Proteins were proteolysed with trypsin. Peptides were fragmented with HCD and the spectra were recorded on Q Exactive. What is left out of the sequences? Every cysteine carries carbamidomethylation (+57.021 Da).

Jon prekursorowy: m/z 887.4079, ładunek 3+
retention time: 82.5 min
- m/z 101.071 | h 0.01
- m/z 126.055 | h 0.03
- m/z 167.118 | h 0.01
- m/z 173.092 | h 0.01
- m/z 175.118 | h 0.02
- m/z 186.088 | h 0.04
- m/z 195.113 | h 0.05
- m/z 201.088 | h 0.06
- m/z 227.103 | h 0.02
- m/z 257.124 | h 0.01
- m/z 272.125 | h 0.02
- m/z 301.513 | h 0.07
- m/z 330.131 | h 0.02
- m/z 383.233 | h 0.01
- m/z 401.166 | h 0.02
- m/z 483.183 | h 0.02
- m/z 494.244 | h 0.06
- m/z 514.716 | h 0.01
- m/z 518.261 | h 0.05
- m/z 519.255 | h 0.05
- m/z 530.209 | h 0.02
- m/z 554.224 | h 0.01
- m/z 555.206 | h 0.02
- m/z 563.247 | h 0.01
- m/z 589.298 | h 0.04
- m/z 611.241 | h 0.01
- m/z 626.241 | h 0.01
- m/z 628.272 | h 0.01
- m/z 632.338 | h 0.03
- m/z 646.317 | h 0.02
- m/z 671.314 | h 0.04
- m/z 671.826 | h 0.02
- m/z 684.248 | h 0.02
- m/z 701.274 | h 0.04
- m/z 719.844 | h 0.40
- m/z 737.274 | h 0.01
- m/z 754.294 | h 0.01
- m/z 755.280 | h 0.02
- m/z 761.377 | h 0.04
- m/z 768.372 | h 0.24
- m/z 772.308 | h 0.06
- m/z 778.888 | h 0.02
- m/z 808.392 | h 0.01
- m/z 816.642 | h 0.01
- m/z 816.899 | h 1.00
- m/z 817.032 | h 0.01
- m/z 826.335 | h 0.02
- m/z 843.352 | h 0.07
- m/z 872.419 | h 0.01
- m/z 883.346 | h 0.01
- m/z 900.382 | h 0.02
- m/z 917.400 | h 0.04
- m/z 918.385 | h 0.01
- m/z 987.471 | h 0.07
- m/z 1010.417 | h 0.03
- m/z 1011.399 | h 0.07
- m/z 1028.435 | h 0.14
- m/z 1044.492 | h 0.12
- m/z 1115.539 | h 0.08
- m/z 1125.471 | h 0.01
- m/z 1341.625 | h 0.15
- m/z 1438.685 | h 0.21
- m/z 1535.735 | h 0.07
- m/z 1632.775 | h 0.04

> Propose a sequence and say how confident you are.
1. AEAEEGNAAGQPPPPEAGPEELSQER (confidence 0.99)

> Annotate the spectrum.
y15²⁺ = 816.899 | y13²⁺ = 719.844 | y14²⁺ = 768.372 | y13 = 1438.685 | y12 = 1341.625 | b11 = 1028.435 | y9 = 1044.492 | y10 = 1115.539 | y14 = 1535.735 | y8 = 987.471 | b9 = 843.352 | b11-NH3 = 1011.399 | b2 = 201.088 | y8²⁺ = 494.244 | b8 = 772.308 | y4 = 519.255 | PPPPE internal = 518.261 | PP internal = 195.113 | y12²⁺ = 671.314 | b7 = 701.274 | NA internal = 186.088 | y6 = 761.377 | y15 = 1632.775 | PPPPEA internal = 589.298 | b11-H2O = 1010.417 | y5 = 632.338 | b9-NH3 = 826.335 | b3 = 272.125 | b7-NH3 = 684.248 | EAE internal = 330.131 | b10 = 900.382 | b8-NH3 = 755.280 | b5 = 530.209 | b4 = 401.166 | y1 = 175.118 | PE internal = 227.103 | PP-CO internal = 167.118 | NAA internal = 257.124 | b12 = 1125.471 | a2 = 173.092 | imm(Q) = 101.071 | y15-NH3²⁺ = 808.392 | b10-NH3 = 883.346 | b8-H2O = 754.294 | y7-H2O = 872.419

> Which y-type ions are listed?
y1, y4, y5, y6, y8, y9, y10, y12, y13, y14 and y15.